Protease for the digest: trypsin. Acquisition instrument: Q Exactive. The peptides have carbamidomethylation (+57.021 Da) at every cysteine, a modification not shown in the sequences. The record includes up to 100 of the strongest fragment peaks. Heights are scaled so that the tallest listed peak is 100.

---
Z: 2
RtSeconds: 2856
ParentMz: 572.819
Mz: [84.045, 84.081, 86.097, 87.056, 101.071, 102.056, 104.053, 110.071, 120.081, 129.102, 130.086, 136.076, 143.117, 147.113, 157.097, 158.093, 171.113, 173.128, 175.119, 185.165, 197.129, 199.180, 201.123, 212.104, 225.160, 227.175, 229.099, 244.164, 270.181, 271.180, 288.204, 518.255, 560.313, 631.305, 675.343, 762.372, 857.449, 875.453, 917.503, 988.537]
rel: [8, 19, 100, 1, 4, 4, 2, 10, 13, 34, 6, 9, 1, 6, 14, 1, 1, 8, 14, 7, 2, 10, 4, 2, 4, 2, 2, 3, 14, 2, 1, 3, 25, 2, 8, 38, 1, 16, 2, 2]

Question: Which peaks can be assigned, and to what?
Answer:
- imm(L/I), 86.097
- y7, 762.372
- a2, 129.102
- y5, 560.313
- y8, 875.453
- b3, 270.181
- b2, 157.097
- y1, 175.119
- int. LL-CO, 199.180
- imm(Q-NH3), 84.045
- int. LS-CO, 173.128
- y6, 675.343
- int. LS, 201.123
- imm(Q), 101.071
- y9, 988.537
- y2-NH3, 271.180
- int. LL, 227.175
- y1-NH3, 158.093
- y2, 288.204

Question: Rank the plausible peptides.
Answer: GVLLSDGSQLR, 99%

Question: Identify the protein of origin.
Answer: Delta(14)-sterol reductase (FK, Q9LDR4), residues 41 to 51; it is shared, with other genes numbering 1.